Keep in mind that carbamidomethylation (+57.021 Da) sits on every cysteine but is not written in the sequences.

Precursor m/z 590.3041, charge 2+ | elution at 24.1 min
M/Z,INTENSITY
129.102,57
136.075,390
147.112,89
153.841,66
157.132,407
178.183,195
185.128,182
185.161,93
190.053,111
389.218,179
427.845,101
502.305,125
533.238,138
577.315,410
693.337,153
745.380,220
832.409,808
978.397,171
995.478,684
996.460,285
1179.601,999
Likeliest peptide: ALYSNEINQK - high
PTMs: none; Molecular formula: C51H82N14O18; Theoretical neutral mass: 1178.5932 Da; Mass error: +0.4 ppm; Explained intensity: 68%; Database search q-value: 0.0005; Source protein: GEO07784p1 (Mpp6, Q95PE4); Observed mass: 1178.594 Da; Residues whose order the peaks leave open: A1-L2, N5-I7, N8-Q9
Explained peaks:
147.112: y1 +K
389.218: y3 +NQ
745.380: y6 +NEI
832.409: y7 +S
995.478: y8 +Y
185.128: b2 +AL
129.102: y1-H2O
157.132: a2
1179.601: precursor
136.075: Imm-Y

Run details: Sample organism: Drosophila melanogaster. Sample conditions: strain: S2 cells; material: nuclear extract; extract: immunoprecipitation eluate. Proteins were cut into peptides with trypsin. Source instrument: Orbitrap Fusion Lumos.